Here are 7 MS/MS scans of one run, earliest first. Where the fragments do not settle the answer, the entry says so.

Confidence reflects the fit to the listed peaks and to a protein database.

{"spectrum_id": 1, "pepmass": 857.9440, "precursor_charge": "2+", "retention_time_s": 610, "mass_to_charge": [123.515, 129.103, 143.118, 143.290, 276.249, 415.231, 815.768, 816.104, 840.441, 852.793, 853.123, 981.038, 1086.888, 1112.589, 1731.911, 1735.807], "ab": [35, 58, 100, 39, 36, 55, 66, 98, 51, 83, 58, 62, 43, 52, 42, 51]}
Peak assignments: b8 = 840.441 | y8-18 = 1112.589 | a2 = 143.118
Proposed peptides:
1. LGGEEVRVWRNDER	very low, 30%

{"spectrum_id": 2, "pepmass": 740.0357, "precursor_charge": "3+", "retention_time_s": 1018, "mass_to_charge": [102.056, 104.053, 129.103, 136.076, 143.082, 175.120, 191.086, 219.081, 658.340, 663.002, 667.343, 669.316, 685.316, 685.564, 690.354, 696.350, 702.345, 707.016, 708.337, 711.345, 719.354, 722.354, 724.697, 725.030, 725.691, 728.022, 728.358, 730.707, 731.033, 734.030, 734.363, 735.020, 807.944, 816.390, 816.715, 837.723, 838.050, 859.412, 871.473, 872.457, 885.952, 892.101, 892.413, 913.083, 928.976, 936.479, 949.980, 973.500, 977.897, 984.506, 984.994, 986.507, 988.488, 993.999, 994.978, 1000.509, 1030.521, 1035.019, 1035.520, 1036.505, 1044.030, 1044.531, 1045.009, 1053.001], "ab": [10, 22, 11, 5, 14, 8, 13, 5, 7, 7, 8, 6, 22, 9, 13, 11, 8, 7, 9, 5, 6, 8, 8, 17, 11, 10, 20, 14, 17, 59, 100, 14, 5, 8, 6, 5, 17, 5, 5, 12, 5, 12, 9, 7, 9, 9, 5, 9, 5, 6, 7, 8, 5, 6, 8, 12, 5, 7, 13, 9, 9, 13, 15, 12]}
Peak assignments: none made
Proposed peptides: no confident match

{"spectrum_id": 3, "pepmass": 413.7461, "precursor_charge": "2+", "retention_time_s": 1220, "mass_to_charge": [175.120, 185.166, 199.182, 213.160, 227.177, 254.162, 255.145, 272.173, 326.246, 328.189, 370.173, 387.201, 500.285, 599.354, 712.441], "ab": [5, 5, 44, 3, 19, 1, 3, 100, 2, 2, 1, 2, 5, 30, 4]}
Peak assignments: y1 +R = 175.120 | y2 +P = 272.173 | b2 +LL = 227.177 | y2-18 = 254.162 | y2-17 = 255.145 | a2 = 199.182
Proposed peptides:
1. LLAAGEPR	very low, 35%
Likely also present: LIVIDPR (2+), giving b3 = 326.246 | y3 = 387.201 | y4 = 500.285 | y5 = 599.354

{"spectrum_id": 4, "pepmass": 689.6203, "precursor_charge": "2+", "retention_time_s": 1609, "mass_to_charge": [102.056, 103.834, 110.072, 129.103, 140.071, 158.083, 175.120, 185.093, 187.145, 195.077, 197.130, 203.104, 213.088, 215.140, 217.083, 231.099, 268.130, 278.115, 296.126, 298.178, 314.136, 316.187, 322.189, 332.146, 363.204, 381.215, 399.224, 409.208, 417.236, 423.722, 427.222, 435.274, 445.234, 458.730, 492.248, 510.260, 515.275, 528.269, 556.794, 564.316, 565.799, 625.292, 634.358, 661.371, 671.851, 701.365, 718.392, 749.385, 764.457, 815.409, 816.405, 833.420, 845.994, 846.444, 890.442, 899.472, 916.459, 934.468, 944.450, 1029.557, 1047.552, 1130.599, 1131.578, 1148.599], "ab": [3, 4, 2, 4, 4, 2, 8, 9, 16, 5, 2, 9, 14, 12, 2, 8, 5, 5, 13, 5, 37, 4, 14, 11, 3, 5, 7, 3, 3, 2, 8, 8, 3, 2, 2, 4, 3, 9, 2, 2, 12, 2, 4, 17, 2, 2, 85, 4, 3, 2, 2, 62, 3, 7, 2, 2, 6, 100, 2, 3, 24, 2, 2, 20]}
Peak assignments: none made
Proposed peptides: no peptide assigned
A peptide near this m/z would explain some peaks: ETTLTDGPEIFR (2+), giving y1 = 175.120 | b2 = 231.099 | y2 = 322.189 | b3 = 332.146 | y3 = 435.274 | y4 = 564.316 | y5 = 661.371 | y6 = 718.392 | y7 = 833.420 | y8 = 934.468 | y9 = 1047.552 | y10 = 1148.599

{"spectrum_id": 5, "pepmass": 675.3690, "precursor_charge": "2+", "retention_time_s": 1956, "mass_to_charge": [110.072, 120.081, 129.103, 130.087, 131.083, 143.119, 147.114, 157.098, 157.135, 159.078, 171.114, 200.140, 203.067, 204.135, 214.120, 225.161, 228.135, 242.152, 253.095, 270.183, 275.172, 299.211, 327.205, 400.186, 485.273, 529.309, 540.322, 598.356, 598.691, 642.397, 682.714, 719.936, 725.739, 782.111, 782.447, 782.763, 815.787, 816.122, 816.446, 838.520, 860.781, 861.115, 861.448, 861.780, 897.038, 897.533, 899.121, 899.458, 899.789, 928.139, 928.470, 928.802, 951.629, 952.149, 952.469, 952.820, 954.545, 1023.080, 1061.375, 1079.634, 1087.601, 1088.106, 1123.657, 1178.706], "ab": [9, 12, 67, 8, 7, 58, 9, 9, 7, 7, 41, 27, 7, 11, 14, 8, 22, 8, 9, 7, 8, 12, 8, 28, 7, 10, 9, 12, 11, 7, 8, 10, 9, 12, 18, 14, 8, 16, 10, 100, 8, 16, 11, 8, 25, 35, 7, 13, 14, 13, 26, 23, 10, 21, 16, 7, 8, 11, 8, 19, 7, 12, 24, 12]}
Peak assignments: none made
Proposed peptides: no peptide assigned

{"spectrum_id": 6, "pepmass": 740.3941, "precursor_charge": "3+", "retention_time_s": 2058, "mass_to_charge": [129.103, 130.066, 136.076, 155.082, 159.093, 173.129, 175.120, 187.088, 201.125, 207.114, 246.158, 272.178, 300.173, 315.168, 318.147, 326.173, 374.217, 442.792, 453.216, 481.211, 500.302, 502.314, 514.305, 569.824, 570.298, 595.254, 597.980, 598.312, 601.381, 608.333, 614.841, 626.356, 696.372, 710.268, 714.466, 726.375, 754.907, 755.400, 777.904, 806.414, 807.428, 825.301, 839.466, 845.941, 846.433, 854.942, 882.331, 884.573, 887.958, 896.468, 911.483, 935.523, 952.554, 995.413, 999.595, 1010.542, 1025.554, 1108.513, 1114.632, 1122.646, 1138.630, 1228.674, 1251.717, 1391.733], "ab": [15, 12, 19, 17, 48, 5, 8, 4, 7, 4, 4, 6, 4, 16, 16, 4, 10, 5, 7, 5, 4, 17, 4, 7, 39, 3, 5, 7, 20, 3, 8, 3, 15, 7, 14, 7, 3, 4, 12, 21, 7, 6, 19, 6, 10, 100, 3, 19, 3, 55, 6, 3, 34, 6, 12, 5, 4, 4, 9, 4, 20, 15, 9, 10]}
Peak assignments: y1 +R = 175.120 | y14(2+) = 754.907 | y17(2+) +PGE = 896.468 | b2 +SL = 201.125 | b3 +N = 315.168 | y17-17(2+) = 887.958 | a2 = 173.129
Proposed peptides:
1. SLNIPGEQGGGVFSGVEFLRR	low, 45%
Likely also present: IKGTNPDLIWLPGYYNDDGLIVKQAR (4+), giving y2 = 246.158 | y3 = 374.217 | y4 = 502.314 | b5 = 514.305 | y5 = 601.381 | y6 = 714.466 | b8 = 839.466 | y8 = 884.573 | b9 = 952.554 | y9 = 999.595 | y10 = 1114.632 | b10 = 1138.630 | y11 = 1228.674 | b11 = 1251.717 | y12 = 1391.733

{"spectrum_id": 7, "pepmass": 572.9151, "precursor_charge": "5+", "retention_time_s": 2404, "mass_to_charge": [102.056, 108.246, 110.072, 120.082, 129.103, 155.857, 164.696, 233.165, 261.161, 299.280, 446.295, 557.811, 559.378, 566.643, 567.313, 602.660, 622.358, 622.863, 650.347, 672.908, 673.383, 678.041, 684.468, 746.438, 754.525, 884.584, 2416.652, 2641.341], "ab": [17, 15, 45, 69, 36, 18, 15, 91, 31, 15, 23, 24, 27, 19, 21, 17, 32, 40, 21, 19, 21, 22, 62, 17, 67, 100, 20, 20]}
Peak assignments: none made
Proposed peptides: no reliable match

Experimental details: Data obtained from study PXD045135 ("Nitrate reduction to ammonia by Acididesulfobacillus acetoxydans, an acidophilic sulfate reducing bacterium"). Organism: Acididesulfobacillus acetoxydans. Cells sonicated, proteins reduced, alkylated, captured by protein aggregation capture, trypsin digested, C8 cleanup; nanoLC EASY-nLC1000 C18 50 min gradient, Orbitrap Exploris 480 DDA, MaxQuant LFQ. The peptides come from proteins digested with trypsin. Spectra were recorded on Orbitrap Exploris 480 using HCD fragmentation.